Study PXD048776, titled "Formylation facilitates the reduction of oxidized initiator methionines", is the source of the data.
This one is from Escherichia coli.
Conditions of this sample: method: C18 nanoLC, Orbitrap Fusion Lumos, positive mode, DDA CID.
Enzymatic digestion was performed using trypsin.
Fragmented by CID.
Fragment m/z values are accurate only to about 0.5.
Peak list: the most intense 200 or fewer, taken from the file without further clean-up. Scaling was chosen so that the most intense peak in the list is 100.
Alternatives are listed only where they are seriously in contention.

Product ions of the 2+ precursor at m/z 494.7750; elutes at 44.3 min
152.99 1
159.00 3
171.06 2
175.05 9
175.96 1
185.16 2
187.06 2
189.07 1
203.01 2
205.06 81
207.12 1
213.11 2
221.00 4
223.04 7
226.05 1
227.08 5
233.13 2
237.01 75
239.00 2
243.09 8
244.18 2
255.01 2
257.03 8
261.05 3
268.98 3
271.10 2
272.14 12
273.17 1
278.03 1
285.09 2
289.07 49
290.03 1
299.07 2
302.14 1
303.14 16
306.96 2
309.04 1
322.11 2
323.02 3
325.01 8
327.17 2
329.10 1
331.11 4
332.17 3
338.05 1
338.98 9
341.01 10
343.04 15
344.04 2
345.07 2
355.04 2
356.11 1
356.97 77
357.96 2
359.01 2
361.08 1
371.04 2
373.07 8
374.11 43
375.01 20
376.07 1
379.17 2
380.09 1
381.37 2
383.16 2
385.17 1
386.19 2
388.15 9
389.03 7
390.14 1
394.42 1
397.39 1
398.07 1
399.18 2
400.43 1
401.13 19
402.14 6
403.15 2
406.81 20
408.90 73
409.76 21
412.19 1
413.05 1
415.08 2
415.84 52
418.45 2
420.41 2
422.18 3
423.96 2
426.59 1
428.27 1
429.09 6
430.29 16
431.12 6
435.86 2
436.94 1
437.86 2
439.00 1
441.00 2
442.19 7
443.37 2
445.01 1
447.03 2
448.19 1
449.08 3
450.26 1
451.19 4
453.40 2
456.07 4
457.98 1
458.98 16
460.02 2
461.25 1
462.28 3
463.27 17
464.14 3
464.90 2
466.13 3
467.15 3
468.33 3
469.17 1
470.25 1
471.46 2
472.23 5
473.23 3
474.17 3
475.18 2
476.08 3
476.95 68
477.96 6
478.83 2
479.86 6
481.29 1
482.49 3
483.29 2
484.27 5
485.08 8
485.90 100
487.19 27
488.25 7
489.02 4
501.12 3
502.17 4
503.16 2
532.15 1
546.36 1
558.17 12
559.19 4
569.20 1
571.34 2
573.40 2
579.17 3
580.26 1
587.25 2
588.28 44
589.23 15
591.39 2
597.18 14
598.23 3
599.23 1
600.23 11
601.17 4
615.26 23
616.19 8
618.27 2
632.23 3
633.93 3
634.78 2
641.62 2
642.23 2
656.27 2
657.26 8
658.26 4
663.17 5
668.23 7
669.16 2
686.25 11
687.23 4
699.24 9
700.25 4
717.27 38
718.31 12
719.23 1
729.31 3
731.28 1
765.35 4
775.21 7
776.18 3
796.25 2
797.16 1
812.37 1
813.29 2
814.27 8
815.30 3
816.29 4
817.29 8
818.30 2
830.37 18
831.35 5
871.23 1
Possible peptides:
1) SPSTEALRK [high]
Mods: none
Calculated monoisotopic mass: 987.5349 Da
Intensity explained: 17%
Backbone bonds with an ion: 4 of 8
Stretches of unproven order: S1-S3, A6-L7, R8-K9
Fragment ions:
- 303.14: y2
- 487.19: y4
- 717.27: y6
- 272.14: b3
- 373.07: b4
- 502.17: b5
- 686.25: b7
- 699.24: y6-H2O
- 668.23: b7-H2O
- 485.90: prec-H2O++
- 488.25: y4 13C
- 669.16: b7-H2O 13C
- 687.23: b7 13C
- 718.31: y6 13C